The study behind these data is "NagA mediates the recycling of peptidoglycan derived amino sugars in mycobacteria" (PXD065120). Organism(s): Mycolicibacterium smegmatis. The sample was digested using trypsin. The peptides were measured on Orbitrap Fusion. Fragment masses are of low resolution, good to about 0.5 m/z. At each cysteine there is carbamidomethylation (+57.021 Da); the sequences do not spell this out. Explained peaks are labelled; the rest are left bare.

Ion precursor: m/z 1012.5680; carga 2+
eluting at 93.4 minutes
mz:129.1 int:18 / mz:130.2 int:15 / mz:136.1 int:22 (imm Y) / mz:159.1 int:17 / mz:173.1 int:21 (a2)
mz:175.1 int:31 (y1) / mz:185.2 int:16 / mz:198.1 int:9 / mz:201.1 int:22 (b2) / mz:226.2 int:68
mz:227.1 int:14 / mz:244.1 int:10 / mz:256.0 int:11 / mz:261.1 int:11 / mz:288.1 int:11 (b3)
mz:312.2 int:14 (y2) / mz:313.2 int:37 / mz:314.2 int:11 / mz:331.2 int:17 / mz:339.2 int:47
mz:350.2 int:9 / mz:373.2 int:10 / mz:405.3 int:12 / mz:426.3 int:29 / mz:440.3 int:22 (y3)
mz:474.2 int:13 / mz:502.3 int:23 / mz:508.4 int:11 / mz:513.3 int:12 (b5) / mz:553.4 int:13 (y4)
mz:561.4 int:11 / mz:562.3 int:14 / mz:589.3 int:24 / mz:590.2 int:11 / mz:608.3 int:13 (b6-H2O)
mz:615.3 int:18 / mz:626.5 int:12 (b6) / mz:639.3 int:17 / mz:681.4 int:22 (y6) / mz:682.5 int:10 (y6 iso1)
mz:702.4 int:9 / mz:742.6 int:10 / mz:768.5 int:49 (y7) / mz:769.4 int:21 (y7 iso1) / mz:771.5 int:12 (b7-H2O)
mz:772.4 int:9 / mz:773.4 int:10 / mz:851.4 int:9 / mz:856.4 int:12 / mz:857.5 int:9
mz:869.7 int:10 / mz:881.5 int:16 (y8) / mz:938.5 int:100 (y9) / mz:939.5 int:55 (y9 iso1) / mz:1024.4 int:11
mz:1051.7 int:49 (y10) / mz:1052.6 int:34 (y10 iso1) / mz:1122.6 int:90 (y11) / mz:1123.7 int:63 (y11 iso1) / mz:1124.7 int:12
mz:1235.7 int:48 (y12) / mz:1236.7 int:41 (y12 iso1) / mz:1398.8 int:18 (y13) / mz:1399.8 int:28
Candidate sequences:
  TVSPQLYIALGISGAIQHR - 99%
Modified residues: none | Calculated mass: 2023.1215 Da | Mass error: -0.0 ppm | Matched intensity: 56% | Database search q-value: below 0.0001 | Taxon: Mycolicibacterium smegmatis | Order taken from the database: T1-V2, P4-Q5, G14-A15